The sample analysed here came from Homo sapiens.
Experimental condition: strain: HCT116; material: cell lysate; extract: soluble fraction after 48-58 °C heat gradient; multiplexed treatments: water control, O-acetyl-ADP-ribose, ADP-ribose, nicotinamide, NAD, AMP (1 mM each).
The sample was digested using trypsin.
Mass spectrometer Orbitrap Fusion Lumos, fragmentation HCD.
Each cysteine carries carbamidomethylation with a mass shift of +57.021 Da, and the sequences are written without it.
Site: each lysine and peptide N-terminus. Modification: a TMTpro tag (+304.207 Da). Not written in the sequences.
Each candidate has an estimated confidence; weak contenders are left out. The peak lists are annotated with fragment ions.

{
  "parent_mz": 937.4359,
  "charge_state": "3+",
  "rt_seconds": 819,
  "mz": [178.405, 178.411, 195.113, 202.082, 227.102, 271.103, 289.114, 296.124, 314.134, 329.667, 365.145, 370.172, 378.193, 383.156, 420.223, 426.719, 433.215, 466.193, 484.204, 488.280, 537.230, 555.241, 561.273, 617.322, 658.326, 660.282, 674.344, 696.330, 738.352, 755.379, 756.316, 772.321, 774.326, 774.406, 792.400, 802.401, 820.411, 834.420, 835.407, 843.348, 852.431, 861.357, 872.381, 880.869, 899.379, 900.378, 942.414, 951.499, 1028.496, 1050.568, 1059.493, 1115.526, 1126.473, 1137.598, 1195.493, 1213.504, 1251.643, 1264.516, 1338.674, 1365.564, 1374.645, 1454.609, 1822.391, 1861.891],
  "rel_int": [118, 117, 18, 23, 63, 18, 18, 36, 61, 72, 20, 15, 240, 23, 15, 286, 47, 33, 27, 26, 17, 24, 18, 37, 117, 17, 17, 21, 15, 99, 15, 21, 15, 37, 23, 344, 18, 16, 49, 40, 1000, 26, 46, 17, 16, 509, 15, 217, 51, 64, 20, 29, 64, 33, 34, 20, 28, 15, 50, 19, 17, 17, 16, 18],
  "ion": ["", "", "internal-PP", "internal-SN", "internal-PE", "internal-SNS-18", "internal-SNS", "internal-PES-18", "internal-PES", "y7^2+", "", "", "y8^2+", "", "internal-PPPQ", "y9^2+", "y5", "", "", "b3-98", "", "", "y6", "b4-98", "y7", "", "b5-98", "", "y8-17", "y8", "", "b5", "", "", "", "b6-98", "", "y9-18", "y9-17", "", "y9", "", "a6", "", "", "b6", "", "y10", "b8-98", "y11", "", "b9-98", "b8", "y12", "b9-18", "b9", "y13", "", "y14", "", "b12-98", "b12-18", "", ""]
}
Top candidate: GGS(+79.97)EGQPESSTASNSVVPPPQGGSGR
Certainty: strong
Matched intensity: 84% | Cleavages seen: 14 of 25 | Protein: NHS-like protein 3 (NHSL3, Q9P206) | Position in protein: 377-402 | Organism: Homo sapiens | Neutral mass: 2809.286 Da | Order not fixed by the main ion series: G1-G5, P7-E8, S10-A12, G22-R26